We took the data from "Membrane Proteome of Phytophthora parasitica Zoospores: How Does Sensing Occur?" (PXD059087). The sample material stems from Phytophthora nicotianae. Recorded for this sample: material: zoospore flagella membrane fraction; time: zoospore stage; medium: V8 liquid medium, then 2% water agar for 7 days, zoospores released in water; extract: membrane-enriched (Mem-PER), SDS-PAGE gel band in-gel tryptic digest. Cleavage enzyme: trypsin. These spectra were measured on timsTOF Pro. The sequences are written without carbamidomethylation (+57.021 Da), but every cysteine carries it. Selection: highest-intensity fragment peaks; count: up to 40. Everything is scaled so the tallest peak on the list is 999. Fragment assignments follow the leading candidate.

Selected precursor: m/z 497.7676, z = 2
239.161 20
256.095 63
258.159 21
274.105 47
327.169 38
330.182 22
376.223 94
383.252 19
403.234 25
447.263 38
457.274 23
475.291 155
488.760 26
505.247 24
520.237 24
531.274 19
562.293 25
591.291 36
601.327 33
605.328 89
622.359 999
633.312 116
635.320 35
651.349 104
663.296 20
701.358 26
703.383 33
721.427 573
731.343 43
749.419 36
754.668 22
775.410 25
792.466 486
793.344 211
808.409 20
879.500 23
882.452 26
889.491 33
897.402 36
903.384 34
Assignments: y5 (622.359), y6 (721.427), y7 (792.466), y4 (475.291), y3 (376.223), y5-NH3 (605.328), b3-H2O (256.095), b3 (274.105), int(VFVT) (447.263), p-H2O(2+) (488.760), y8 (879.500), y4-H2O (457.274)
ID: DSAVFVTQK
How sure: secure
Alternative assignments: nothing close
PTMs: none
Calculated mass: 993.5131 Da
Error: +7.6 ppm
Cleavages seen: 6 of 8
Order not fixed by the main ion series: T7-K9